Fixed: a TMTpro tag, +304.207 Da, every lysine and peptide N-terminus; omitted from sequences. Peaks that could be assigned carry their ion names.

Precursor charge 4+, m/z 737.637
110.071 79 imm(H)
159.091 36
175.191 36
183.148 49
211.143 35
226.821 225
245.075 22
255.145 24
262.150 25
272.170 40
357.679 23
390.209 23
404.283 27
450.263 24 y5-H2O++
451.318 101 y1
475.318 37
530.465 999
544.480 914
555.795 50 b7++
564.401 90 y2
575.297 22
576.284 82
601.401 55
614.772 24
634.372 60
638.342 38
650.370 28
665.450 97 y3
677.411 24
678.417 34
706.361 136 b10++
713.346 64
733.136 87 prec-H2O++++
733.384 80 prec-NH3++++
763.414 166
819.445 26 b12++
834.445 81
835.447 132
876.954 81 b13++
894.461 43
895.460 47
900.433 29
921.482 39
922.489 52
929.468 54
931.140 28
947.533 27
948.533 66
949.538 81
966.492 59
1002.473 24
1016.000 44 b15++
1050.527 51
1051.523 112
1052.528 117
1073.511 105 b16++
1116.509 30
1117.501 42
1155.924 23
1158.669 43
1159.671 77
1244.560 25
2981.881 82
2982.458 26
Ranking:
  ISGYRNDVSDLIDYDDHTLK, probability 90%
Modifications: only the fixed ones; Explained intensity: 18%; Cleavages seen: 9 of 19; Precursor neutral mass: 2946.519 Da
Likely interfering peptide: TLDEMAQDTWHWQSR [z=3] - y2 262.150, y3 390.209, y4 576.284, b3 634.372, y5 713.346, b4 763.414

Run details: Digestion was done with trypsin. The mass spectrometer was Orbitrap Fusion Lumos.